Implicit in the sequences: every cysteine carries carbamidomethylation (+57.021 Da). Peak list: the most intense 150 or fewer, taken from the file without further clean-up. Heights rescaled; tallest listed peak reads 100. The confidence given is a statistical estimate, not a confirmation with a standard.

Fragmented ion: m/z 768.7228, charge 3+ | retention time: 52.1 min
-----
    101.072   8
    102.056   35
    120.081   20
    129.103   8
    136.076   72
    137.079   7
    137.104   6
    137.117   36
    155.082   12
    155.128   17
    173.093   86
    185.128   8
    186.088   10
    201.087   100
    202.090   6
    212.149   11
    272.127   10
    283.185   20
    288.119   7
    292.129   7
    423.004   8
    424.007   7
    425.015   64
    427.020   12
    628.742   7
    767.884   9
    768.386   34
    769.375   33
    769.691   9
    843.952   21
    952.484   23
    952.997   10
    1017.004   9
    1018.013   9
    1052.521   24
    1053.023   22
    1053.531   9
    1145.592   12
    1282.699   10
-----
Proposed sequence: AEAESMYQIK(+8.01)YEELQSLAGK(+8.01) (prob. 0.90)
Mods: a heavy SILAC label on K10 and a heavy SILAC label on K20 | Elemental formula: C88[13C]12H158N20[15N]4O35S | Intensity explained: 65% | Bond coverage: 7 of 19 | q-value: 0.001 | Protein match: Keratin, type II cytoskeletal 8 (KRT8, P05787) | Residues: 276-295 | Observed mass: 2303.147 Da | Order taken from the database: A1-E2, S5-K10, Y11-L17
Peak labels:
y1 +K(+8.01): 155.128
y2 +G: 212.149
y3 +A: 283.185
y10: 1145.592
y16++: 952.484
y17++ +E: 1017.004
y18++ +A: 1052.521
b2 +AE: 201.087
b3 +A: 272.127
y1-H2O: 137.117
a2: 173.093
int(LA): 185.128
int(AES): 288.119
int(YQ): 292.129
Imm-Q: 101.072
Imm-E: 102.056
Imm-Y: 136.076
Imm-Y 13C: 137.079
b2 13C: 202.090
y18++ 13C: 1053.023
y18++ 13C2: 1053.531

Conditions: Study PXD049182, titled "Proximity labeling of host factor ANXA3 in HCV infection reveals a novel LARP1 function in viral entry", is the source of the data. The study looks for host proteins near annexin A3 (ANXA3) in hepatitis C virus-infected hepatoma cells, using BioID2 proximity labeling with SILAC quantification. ANXA3-BioID2 or BioID2-only cells, HCV-infected or uninfected, were biotin-labeled. Sample conditions: organism: Homo sapiens; hepatitis C virus; strain: Huh7.5; material: cell lysate streptavidin pull-down; extract: biotinylated proteins, streptavidin enrichment, in-gel trypsin digest. Protein digestion was performed with trypsin. Acquired on Q Exactive with HCD.